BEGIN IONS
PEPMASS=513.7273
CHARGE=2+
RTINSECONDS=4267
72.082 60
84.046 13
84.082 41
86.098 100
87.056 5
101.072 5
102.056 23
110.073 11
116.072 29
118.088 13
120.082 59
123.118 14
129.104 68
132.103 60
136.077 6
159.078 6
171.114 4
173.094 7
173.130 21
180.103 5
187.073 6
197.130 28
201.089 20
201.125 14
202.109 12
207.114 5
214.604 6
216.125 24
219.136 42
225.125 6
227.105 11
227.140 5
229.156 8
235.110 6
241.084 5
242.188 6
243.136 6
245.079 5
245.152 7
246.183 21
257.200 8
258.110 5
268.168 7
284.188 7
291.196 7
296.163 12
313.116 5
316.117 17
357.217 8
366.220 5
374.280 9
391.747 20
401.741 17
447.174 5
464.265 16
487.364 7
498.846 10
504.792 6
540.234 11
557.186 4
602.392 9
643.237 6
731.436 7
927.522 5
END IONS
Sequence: QEDNSSFSL (strong)
Molecular formula: C42H63N11O19
Monoisotopic mass: 1025.4302 Da
Error: +9.6 ppm
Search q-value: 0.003
Organism: Homo sapiens
Precursor neutral mass: 1025.440 Da
Identified fragments:
m/z 132.103: y_1
m/z 219.136: y_2
m/z 258.110: b_2
m/z 201.125: y_2-18
m/z 241.084: b_2-17
m/z 557.186: b_5-17
m/z 643.237: b_6-18
m/z 101.072: a_1
m/z 84.046: Imm-E-18
m/z 86.098: Imm-L/I
m/z 87.056: Imm-N
m/z 102.056: Imm-E
m/z 120.082: Imm-F

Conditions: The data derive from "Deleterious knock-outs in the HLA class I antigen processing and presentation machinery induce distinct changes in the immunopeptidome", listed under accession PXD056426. Source organism: Homo sapiens. Sample conditions: strain: HAP1; material: cultured cells; extract: HLA class I immunopeptides (W6/32 immunoprecipitation). Protease: none. Recorded with HCD fragmentation (instrument: Q Exactive HF).